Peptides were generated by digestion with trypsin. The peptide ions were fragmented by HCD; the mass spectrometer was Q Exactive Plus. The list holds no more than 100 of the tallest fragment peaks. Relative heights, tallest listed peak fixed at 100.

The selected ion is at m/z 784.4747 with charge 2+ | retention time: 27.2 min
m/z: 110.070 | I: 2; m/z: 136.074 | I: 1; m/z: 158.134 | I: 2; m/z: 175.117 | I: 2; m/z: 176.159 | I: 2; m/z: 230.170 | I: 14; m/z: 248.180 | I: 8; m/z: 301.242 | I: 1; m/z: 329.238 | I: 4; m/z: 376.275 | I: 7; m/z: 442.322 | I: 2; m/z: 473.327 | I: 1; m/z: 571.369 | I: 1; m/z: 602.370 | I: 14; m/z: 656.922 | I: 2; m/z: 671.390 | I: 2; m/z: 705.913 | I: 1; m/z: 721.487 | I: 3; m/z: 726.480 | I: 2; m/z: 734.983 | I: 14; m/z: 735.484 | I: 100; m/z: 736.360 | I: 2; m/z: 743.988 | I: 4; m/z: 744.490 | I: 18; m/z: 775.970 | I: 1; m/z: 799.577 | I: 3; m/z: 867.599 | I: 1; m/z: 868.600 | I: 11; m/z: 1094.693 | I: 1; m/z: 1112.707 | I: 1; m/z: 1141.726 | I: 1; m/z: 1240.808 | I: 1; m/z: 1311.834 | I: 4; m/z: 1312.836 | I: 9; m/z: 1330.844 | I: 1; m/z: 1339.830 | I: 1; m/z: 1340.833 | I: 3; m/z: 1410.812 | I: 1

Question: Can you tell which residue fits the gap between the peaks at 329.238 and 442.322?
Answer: The interval measures 113.084 and matches leucine or isoleucine (L/I), residue mass 113.084.

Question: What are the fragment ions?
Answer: 376.275 y1 +K(tmt), 602.370 y3 +PE, 329.238 b1 +(tmt)-V, 442.322 b2 +L, 799.577 b3 +K(tmt), 671.390 y4-H3PO4, 1141.726 y6-H3PO4, 571.369 y6-H3PO4 2+, 868.600 b4-H3PO4, 1094.693 b6-H3PO4, 301.242 a1, 735.484 parent-H3PO4 2+, 230.170 whole tag

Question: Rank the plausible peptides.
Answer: (tmt)-VLK(tmt)S(ph)PEK(tmt) (99%)

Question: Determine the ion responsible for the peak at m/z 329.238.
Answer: Assignment for m/z 329.238: b1, i.e. the first residue (V), charge 1+.

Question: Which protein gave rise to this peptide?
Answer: Histone H1/H5 family protein (si:ch211-103n10.5, A0AB13A3U5), residues 139 to 145.

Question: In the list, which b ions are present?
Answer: b1, b2 and b3.

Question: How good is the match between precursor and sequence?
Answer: Error -0.4 ppm vs. calculated m/z 784.4750.